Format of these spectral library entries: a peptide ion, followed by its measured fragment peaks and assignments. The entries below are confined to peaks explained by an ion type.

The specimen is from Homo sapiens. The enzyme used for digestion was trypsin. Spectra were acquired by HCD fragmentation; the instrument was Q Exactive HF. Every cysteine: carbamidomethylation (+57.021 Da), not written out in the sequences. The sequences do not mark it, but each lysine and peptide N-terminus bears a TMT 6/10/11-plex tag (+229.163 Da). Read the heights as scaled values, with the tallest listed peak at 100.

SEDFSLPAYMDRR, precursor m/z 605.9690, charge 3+
112.087	10	immonium R-NH3
120.081	36	immonium F
136.076	41	immonium Y
166.114	30	y2(2+)
175.119	50	y1
230.170	75	whole tag
313.209	7	y2-H2O
314.193	12	y2-NH3
317.202	6	b1
331.220	17	y2
332.160	10	int(PAY)
361.675	5	y5-H2O(2+)
446.245	10	b2
454.724	11	y7(2+)
561.272	100	b3
578.229	5	int(PAYMD)
680.347	6	a4
708.340	35	b4
722.342	5	y5-H2O
723.323	9	y5-NH3
734.329	11	int(PAYMDR)
767.376	21	a5
777.362	26	b5-H2O
794.360	10	y6-NH3
795.372	47	b5
880.459	6	a6
891.412	12	y7-NH3
908.452	11	b6
Match probability: 99%

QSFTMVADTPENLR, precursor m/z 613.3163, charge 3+
112.087	3	immonium R-NH3
120.081	21	immonium F
143.118	5	int(VA-CO)
158.092	6	y1-NH3
159.076	3	int(AD-CO)
171.113	6	int(VA)
175.119	27	y1
181.097	3	int(TP-H2O)
187.071	3	int(AD)
199.108	8	int(TP)
200.139	7	int(NL-CO)
217.082	6	int(DT)
227.103	11	int(PE)
228.134	4	int(NL)
230.170	22	whole tag
244.093	3	int(EN)
270.108	2	int(ADT-H2O)
271.176	3	y2-NH3
286.140	2	int(VAD)
288.119	3	int(ADT)
288.203	6	y2
314.674	10	y5(2+)
330.234	7	a1
341.145	16	int(PEN)
358.228	23	b1
385.220	8	y3-NH3
402.246	19	y3
417.265	6	a2
427.251	4	b2-H2O
445.261	39	b2
454.229	6	int(PENL)
513.278	3	y4-H2O
514.262	2	y4-NH3
531.289	12	y4
564.335	15	a3
574.319	8	b3-H2O
592.329	42	b3
611.314	7	y5-NH3
628.341	48	y5
665.382	17	a4
675.366	48	b4-H2O
693.377	100	b4
711.379	3	y6-H2O
712.361	3	y6-NH3
729.389	37	y6
796.422	15	a5
806.407	12	b5-H2O
824.417	44	b5
826.405	7	y7-H2O
844.415	18	y7
895.489	2	a6
897.442	7	y8-H2O
915.453	16	y8
923.486	5	b6
996.511	2	y9-H2O
1014.521	4	y9
Match probability: 99%

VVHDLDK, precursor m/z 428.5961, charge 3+
110.072	100	immonium H
201.123	7	int(DL-CO)
229.118	1	int(DL)
230.170	37	whole tag
253.093	5	int(HD)
283.186	13	b3(2+)
301.243	15	a1
329.238	48	b1
340.700	15	b4(2+)
352.161	2	int(VHD)
376.275	26	y1
400.312	8	a2
491.302	23	y2
537.371	1	a3
565.366	2	b3
604.387	10	y3
680.393	5	b4
719.413	7	y4
Match probability: 99%